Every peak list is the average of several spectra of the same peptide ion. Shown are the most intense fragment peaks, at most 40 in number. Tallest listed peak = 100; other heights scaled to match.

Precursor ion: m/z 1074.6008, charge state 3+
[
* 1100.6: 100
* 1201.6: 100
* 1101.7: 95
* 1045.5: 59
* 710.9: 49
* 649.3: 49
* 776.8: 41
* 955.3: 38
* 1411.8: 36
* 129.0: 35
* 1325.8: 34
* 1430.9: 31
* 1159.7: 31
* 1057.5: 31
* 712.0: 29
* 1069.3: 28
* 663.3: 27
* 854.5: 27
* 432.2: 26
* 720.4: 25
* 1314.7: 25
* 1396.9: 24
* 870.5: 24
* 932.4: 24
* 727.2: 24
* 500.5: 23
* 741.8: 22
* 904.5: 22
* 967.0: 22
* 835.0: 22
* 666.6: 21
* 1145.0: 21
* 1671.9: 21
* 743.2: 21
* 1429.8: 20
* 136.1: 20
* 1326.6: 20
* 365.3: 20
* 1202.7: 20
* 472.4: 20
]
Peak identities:
129.0	y1-H2O+
663.3	b12++
720.4	b13++
776.8	b14++
854.5	b8+
1100.6	y10+
1145.0	b22-H2O++ or b22-NH3++
1201.6	y11+
1202.7	y11+ 13C
1314.7	y12+
1325.8	b12+
1326.6	b12+ 13C
1429.8	y13+
Match: KIIDLSAIQDEVILVAADLTPSETAQLNLK
Conf.: 90%
Modified residues: none
Formula: C143H245N35O48
Intensity explained: 37%
Cleavages seen: 8 of 29
Protein: Phosphoenolpyruvate-protein phosphotransferase (ptsI, P08839)
Protein positions: 145-174
Order taken from the database: K1-I8, Q9-V12, V15-A17, P21-K30

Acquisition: Species of origin: Escherichia coli. Ion dissociation was performed by HCD. Fragments were measured at unit resolution, so match them within 0.5 m/z.